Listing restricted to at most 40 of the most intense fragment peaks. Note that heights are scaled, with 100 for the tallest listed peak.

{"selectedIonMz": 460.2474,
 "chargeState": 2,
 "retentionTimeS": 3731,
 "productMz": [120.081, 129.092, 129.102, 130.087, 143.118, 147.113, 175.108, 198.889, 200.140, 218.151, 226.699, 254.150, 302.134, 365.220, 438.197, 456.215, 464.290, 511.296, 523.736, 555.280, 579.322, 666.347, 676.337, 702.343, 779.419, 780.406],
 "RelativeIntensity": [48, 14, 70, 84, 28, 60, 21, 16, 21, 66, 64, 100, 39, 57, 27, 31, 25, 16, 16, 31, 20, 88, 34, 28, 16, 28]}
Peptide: T(-18.01)GISDVFAK (very likely)
PTMs: dehydration on T1
Chemical formula: C42H66N10O13
Backbone bonds with an ion: 6 of 8
Species: Homo sapiens
Annotated peaks: 147.113 [y1] | 218.151 [y2] | 365.220 [y3] | 464.290 [y4] | 579.322 [y5] | 666.347 [y6] | 254.150 [b3] | 456.215 [b5] | 555.280 [b6] | 702.343 [b7] | 129.102 [y1-H2O] | 130.087 [y1-NH3] | 200.140 [y2-H2O] | 438.197 [b5-H2O] | 302.134 [int SDV] | 120.081 [immonium F]

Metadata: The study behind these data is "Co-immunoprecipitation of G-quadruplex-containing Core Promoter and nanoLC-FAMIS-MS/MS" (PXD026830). The biological source of the sample is Homo sapiens. The study asks how G-quadruplex structures in core promoter DNA influence transcription by identifying nuclear proteins that bind a biotin-labeled G4-forming core promoter DNA. Pull-downs with HEK293T nuclear extract were done with or without the G4-stabilizing ligand TMPyP4 (20 µM). Sample details: strain: HEK293T; material: nuclear extract; extract: pull-down with biotinylated G4-containing core promoter DNA; treatment: TMPyP4; dose: 20 µM. Enzyme: trypsin. MS2 spectra: HCD, acquired on Orbitrap Exploris 480.